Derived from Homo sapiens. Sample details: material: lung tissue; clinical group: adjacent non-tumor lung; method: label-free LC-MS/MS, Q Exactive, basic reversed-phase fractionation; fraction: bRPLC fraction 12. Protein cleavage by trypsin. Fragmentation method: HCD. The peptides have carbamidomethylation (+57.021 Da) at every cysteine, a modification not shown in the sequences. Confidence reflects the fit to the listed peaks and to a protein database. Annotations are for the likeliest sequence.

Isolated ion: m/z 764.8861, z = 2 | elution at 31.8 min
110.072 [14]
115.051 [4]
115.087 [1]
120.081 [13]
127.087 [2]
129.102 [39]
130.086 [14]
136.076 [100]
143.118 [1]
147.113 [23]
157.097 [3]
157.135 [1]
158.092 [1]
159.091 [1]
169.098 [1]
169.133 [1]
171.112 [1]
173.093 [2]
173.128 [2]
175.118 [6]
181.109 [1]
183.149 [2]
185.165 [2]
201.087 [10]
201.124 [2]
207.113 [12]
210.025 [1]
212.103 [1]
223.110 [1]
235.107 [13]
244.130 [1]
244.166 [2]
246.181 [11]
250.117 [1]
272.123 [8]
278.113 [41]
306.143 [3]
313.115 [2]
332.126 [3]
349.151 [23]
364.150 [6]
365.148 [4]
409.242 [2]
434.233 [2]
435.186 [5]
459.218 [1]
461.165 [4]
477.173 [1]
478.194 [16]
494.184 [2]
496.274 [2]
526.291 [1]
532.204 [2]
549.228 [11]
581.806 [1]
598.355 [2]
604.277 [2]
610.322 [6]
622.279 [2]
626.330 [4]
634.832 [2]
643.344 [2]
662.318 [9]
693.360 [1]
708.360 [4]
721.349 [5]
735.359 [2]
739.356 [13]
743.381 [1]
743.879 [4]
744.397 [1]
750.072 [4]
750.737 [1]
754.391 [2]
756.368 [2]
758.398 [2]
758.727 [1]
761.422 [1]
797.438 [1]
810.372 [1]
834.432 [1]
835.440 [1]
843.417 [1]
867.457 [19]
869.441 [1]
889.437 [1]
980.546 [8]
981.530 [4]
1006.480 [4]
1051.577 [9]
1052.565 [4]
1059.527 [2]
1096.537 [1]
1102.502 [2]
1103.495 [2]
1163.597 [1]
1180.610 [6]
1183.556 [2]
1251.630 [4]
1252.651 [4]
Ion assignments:
147.113  y1
246.181  y2
409.242  y3
496.274  y4
610.322  y5
739.356  y6
867.457  y7
434.233  y7^2
980.546  y8
1051.577  y9
526.291  y9^2
1180.610  y10
626.330  y11^2
115.051  b1
278.113  b2
349.151  b3
478.194  b4
549.228  b5
662.318  b6
129.102  y1-18
130.086  y1-17
721.349  y6-18
1163.597  y10-17
581.806  y10-18^2
1102.502  b10-18
1103.495  b10-17
250.117  a2
756.368  precursor-17^2
173.093  internal AE-28
201.087  internal AE
207.113  internal YA-28
235.107  internal YA
272.123  internal AEA
364.150  internal YAE
365.148  internal NSY
435.186  internal YAEA
459.218  internal KENS
136.076  imm Y
Hits: {"(+43.01)-AYAEALKENSYVK": 0.99}
PTMs: carbamylation on the N-terminus
Elemental formula: C68H105N17O23
Explained intensity: 75%
Taxon: Homo sapiens
Measured neutral mass: 1527.758 Da